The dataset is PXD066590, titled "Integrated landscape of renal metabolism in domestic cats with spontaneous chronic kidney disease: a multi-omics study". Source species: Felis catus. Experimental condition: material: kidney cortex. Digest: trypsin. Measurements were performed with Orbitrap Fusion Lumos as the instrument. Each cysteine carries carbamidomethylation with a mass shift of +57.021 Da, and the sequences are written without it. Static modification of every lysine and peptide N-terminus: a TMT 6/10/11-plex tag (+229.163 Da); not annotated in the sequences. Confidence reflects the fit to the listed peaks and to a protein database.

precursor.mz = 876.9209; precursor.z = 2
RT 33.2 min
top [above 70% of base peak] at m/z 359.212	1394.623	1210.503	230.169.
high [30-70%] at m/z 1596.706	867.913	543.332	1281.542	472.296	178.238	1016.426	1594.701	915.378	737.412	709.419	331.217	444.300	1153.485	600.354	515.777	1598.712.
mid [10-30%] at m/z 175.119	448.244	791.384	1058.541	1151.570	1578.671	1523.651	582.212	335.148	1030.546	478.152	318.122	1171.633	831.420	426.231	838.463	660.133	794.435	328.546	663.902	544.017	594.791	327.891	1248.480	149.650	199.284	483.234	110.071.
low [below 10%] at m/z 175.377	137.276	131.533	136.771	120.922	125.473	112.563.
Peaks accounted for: [(359.212, "b1"), (1394.623, "y12"), (1210.503, "y10"), (230.169, "tag ion"), (867.913, "p-H2O²⁺"), (543.332, "b3"), (1281.542, "y11"), (472.296, "b2"), (1016.426, "y8"), (915.378, "y7"), (737.412, "b5"), (709.419, "a5"), (331.217, "a1"), (444.300, "a2"), (1153.485, "y9"), (600.354, "b4"), (175.119, "y1"), (448.244, "b7²⁺"), (1058.541, "b8"), (582.212, "y4"), (335.148, "y2"), (1030.546, "a8"), (478.152, "y3-NH3"), (318.122, "y2-NH3"), (1171.633, "b9"), (838.463, "b6"), (110.071, "imm. H")]
Peptide matches:
#1 ELAGHTGYLSCCR	99%
Mods: only the fixed ones | Calculated monoisotopic mass: 1751.8286 Da | Mass error: -0.8 ppm | Cleavages seen: 11 of 12 | From protein: G protein subunit beta 1 (GNB1, A0ABI8AFA2) | Residues whose order the peaks leave open: S10-C11